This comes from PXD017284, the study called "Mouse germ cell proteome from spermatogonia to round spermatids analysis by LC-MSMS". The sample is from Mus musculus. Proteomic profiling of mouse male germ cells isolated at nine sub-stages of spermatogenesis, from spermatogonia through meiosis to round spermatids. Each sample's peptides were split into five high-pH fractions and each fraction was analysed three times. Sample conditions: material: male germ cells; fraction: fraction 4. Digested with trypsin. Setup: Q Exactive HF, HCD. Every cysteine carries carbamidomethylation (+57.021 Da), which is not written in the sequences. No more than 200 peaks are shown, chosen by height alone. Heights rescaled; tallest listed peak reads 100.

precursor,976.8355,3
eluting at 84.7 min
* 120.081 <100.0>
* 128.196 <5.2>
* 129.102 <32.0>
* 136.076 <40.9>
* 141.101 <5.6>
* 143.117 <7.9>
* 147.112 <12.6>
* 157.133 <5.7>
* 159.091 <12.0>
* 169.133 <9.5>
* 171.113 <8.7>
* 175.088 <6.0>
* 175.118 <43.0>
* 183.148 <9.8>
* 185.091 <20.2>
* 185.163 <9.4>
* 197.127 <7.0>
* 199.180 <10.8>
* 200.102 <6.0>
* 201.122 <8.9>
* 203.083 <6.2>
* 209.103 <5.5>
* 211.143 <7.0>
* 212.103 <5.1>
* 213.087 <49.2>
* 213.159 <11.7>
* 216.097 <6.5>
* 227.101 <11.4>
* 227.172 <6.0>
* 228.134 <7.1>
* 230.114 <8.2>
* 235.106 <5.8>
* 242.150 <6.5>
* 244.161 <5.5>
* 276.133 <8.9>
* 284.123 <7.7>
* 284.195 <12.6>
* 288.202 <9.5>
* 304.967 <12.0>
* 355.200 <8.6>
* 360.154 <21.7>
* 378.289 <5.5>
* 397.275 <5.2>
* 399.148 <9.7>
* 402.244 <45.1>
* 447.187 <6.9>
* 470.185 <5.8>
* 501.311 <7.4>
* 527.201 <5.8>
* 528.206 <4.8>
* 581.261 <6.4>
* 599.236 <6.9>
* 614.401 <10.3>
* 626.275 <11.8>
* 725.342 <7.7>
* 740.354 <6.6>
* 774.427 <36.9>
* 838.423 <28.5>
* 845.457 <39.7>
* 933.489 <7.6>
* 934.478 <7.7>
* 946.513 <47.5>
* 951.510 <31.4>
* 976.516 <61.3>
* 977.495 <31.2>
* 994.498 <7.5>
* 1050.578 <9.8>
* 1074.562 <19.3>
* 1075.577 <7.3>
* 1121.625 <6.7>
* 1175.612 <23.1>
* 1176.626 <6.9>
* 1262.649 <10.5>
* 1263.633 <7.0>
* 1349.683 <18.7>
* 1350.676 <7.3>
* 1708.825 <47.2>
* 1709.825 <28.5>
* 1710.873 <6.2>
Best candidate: GPEDQVVLLVAVPDFSSTQTACLVNLR (99%)
Error: -7.4 ppm | Bonds covered: 22 of 26 | From protein: DNA polymerase delta subunit 2 (Pold2, O35654) | Organism: Mus musculus
Matched peaks:
m/z 120.081: immonium F
m/z 143.117: int. VA-CO
m/z 169.133: int. VP-CO
m/z 171.113: int. VA
m/z 175.118: y1
m/z 185.091: int. PD-CO
m/z 185.163: int. VL-CO
m/z 197.127: int. VP
m/z 199.180: int. LL-CO
m/z 212.103: int. TQ-H2O
m/z 213.087: int. PD
m/z 213.159: int. VL
m/z 227.101: int. PE
m/z 227.172: int. LL
m/z 228.134: int. QV
m/z 230.114: int. TQ
m/z 235.106: int. FS
m/z 284.123: b3
m/z 284.195: int. LVA
m/z 288.202: y2
m/z 360.154: int. PDF
m/z 399.148: b4
m/z 402.244: y3
m/z 447.187: int. PDFS
m/z 470.185: int. PEDQ
m/z 501.311: y4
m/z 527.201: b5
m/z 614.401: y5
m/z 626.275: b6
m/z 725.342: b7
m/z 740.354: y13-NH3^2
m/z 774.427: y6
m/z 838.423: b8
m/z 845.457: y7
m/z 933.489: b9-H2O
m/z 934.478: b9-NH3
m/z 946.513: y8
m/z 951.510: b9
m/z 1050.578: b10
m/z 1074.562: y9
m/z 1121.625: b11
m/z 1175.612: y10
m/z 1262.649: y11
m/z 1349.683: y12
m/z 1350.676: y12 iso1
m/z 1708.825: y15
m/z 1709.825: y15 iso1